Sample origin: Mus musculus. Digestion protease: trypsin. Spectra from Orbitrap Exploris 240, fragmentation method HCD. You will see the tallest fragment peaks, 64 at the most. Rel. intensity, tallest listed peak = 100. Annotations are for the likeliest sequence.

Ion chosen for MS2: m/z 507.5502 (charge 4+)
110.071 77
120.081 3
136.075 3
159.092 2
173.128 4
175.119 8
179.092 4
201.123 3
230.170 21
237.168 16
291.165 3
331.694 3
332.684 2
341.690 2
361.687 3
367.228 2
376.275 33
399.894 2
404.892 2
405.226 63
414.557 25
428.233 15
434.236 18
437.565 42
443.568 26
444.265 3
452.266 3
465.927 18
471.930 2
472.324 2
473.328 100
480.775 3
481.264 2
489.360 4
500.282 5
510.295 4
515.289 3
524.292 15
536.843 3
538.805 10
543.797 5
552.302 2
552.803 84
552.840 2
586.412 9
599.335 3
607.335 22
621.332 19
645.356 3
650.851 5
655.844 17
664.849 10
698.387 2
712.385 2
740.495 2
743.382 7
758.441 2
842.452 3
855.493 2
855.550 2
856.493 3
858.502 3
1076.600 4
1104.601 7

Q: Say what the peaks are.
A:
- 110.071: immonium H
- 120.081: immonium F
- 173.128: int. SL-CO
- 201.123: int. SL
- 230.170: intact tag
- 237.168: y2^2
- 331.694: b3^2
- 376.275: y1
- 414.557: b9^3
- 443.568: b10^3
- 452.266: b5^2
- 473.328: y2
- 480.775: b6^2
- 481.264: b11^3
- 515.289: b7-H2O^2
- 524.292: b7^2
- 543.797: b8-H2O^2
- 552.803: b8^2
- 586.412: y3
- 621.332: b9^2
- 645.356: b3-NH3
- 655.844: b10-H2O^2
- 664.849: b10^2
- 712.385: b11-H2O^2
- 758.441: b4-NH3
- 1076.600: a8
- 1104.601: b8

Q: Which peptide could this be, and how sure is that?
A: [+229.1629]-RFELQGSGHSLLPK[+229.1629]
Posterior probability: 99%